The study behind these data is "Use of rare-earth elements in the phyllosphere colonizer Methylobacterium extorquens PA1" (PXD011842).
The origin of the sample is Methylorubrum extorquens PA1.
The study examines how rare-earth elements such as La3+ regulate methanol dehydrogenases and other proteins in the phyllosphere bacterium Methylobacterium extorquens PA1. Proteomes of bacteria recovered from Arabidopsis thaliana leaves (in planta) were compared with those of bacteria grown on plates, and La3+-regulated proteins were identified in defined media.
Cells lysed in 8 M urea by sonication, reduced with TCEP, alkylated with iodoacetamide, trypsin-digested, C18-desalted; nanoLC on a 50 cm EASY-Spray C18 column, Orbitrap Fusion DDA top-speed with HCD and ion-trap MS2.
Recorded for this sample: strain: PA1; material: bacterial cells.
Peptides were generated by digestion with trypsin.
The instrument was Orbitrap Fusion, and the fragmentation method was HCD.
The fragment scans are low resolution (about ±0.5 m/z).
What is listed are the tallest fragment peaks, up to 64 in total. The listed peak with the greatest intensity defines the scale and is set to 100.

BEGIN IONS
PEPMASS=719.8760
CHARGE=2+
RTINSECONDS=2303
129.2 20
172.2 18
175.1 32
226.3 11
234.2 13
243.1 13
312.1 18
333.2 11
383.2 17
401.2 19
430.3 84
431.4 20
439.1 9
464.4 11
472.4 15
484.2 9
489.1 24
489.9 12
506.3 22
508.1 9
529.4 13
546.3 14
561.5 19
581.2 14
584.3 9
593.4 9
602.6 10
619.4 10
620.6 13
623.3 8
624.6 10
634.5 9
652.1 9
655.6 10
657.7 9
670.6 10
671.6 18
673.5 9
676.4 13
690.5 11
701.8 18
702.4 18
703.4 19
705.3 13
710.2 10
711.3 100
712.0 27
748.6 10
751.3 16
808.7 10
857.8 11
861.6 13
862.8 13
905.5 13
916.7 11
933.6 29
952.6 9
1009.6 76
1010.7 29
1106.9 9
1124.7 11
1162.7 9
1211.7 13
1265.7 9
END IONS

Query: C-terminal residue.
The residue is arginine (R).

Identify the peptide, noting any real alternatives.
RASDGYVLAPAYR
Probability: 99%
Alternative assignments: none close

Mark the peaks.
175.1 → y1
506.3 → y4
690.5 → y6
952.6 → y8
1009.6 → y9
1124.7 → y10
1211.7 → y11
430.3 → b4
933.6 → b9
129.2 → a1
905.5 → a9
711.3 → precursor-H2O++
431.4 → b4 13C
1010.7 → y9 13C

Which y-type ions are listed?
y1, y4, y6, y8, y9, y10 and y11.